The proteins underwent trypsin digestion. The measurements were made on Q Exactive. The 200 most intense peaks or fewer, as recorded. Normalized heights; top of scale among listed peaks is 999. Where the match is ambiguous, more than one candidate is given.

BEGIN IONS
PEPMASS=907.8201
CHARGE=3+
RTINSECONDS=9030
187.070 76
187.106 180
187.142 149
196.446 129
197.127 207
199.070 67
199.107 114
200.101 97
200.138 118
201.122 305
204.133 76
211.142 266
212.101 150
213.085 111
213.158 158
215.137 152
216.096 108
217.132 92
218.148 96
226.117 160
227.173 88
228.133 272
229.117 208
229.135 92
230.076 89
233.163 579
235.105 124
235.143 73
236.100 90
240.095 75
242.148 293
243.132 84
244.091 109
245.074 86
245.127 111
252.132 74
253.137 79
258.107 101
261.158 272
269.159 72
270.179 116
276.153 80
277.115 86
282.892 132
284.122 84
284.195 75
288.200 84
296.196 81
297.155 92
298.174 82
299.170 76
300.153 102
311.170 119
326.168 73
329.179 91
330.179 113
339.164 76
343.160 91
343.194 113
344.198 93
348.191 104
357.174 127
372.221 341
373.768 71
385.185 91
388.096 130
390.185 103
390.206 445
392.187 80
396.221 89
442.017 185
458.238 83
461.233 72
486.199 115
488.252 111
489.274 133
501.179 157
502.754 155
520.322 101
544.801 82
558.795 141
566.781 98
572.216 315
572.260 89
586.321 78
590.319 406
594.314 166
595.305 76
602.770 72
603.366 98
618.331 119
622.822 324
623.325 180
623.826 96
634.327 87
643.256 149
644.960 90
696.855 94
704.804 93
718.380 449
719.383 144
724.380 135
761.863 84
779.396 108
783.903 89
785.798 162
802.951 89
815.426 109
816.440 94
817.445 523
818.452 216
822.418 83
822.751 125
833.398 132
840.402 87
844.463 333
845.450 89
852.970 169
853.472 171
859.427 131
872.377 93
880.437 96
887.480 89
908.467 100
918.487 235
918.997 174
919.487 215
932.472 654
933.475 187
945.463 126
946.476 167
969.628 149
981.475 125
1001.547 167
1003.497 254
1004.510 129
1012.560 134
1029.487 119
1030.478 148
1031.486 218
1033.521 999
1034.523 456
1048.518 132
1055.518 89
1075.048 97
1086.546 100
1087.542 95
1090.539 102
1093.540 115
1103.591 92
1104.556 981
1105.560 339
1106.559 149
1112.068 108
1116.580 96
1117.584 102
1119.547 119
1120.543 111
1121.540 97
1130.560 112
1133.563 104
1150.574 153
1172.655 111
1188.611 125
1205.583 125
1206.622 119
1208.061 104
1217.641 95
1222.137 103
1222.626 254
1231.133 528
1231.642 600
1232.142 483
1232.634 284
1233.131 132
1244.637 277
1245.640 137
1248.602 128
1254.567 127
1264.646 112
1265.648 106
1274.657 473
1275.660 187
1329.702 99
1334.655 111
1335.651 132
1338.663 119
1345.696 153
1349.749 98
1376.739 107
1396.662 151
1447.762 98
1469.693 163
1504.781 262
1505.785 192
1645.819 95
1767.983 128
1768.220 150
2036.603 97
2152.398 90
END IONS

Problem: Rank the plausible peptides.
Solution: IFPMGDRLYIGLAGLATDVQTVSQR (prob. 99%)

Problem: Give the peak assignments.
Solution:
m/z 390.206: y3
m/z 489.274: y4
m/z 590.319: y5
m/z 718.380: y6
m/z 817.445: y7
m/z 932.472: y8
m/z 1033.521: y9
m/z 1104.556: y10
m/z 1217.641: y11
m/z 1274.657: y12
m/z 1345.696: y13
m/z 1231.133: y23^2
m/z 261.158: b2
m/z 1093.540: b9
m/z 1206.622: b10
m/z 1376.739: b12
m/z 1447.762: b13
m/z 724.380: b13^2
m/z 1504.781: b14
m/z 1086.546: y10-18
m/z 1222.137: y23-18^2
m/z 1222.626: y23-17^2
m/z 1188.611: b10-18
m/z 595.305: b10-17^2
m/z 233.163: a2
m/z 242.148: GLA internal
m/z 284.195: IGL internal
m/z 299.170: GLAG internal
m/z 311.170: VQT-18 internal
m/z 329.179: VQT internal
m/z 343.160: DVQ internal
m/z 343.194: GLAT internal
m/z 719.383: y6 M+1
m/z 818.452: y7 M+1
m/z 933.475: y8 M+1
m/z 1034.523: y9 M+1
m/z 1087.542: y10-18 M+1
m/z 1105.560: y10 M+1
m/z 1106.559: y10 M+2
m/z 1231.642: y23^2 M+1
m/z 1232.142: y23^2 M+2
m/z 1232.634: y23^2 M+3
m/z 1275.660: y12 M+1
m/z 1505.785: b14 M+1

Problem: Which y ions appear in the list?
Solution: y3, y4, y5, y6, y7, y8, y9, y10, y11, y12, y13 and y23.

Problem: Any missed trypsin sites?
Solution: 1 skipped, after R7.

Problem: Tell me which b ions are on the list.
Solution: b2, b9, b10, b12, b13 and b14.

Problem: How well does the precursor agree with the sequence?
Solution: The error is +2.4 ppm relative to the theoretical m/z of 907.8179.